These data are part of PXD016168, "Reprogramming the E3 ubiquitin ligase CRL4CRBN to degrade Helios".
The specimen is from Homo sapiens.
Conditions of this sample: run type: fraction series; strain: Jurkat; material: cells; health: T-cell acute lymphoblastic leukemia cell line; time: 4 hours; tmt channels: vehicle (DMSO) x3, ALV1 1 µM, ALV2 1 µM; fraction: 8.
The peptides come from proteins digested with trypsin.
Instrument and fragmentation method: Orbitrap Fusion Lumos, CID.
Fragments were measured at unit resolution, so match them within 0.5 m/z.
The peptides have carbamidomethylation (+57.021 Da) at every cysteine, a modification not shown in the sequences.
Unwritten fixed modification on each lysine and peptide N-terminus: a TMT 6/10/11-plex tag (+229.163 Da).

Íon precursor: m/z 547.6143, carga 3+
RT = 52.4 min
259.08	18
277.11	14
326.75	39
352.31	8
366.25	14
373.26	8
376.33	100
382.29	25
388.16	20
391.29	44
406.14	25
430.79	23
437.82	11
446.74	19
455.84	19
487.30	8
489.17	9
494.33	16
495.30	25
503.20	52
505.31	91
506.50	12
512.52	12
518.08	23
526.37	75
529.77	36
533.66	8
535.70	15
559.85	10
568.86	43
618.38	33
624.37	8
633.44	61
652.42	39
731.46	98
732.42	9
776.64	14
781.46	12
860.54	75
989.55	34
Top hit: MQEIEEM(ox)EK
Estimated probability: 99%
Elemental formula: C63[13C]8H119N13[15N]2O24S2
Bonds covered: 6 of 8
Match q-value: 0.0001
Protein match: SRSF protein kinase 1 (SRPK1, Q96SB4)
Species: Homo sapiens
Neutral mass: 1639.821 Da
Order not shown by the fragments: M1-E3
Annotation: 326.75 y3 2+; 366.25 b4 2+; 376.33 y1; 382.29 y4-H2O 2+; 391.29 y4 2+; 430.79 b5 2+; 446.74 y5-H2O 2+; 455.84 y5 2+; 495.30 b6 2+; 505.31 y2; 506.50 y2 iso1; 512.52 y6 2+; 559.85 b7-H2O 2+; 568.86 b7 2+; 618.38 b3; 624.37 b8-H2O 2+; 633.44 b8 2+; 652.42 y3; 731.46 b4; 732.42 b4 iso1; 781.46 y4; 860.54 b5; 989.55 b6